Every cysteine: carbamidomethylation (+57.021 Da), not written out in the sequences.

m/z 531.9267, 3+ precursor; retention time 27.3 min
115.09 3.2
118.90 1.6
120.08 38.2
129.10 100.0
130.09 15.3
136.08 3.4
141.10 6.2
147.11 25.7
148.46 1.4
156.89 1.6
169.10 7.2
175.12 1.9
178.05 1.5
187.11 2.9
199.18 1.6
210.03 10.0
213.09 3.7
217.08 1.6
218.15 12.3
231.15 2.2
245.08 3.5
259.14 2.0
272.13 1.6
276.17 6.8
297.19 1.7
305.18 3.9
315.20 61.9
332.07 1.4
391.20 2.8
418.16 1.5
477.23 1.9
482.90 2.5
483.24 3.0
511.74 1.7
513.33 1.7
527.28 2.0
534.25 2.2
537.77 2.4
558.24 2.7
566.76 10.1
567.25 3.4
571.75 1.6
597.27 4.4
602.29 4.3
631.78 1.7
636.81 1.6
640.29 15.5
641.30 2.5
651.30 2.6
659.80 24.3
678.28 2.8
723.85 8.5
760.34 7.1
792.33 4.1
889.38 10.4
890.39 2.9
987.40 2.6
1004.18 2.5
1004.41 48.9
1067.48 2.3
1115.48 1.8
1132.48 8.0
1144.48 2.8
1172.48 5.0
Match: FKDEYNRNPDPAK
P(correct): 99%
Could also be: none in contention
Mods: none
Precursor mass error: -0.0 ppm
Share of listed intensity explained: 69%
Labelled peaks:
y1-H2O: 129.10
y3: 315.20
Imm-F: 120.08
y1: 147.11
y11^2: 659.80
b10^2: 640.29
y1-NH3: 130.09
y2: 218.15
y12^2: 723.85
int PA: 169.10
b2: 276.17
int PA-CO: 141.10
y10^2: 602.29
int PD: 213.09
int DE: 245.08
Imm-Y: 136.08
y12^3 13C: 483.24
b3: 391.20
y11-NH3^2: 651.30
y12^3: 482.90
y9^2: 537.77
b8: 1067.48
b8^2: 534.25
b2-NH3: 259.14
y5: 527.28
b7^2: 477.23
b10-NH3^2: 631.78
y3-H2O: 297.19
int DE-CO: 217.08

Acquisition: The digestion used trypsin. Instrument and fragmentation method: Q Exactive, HCD.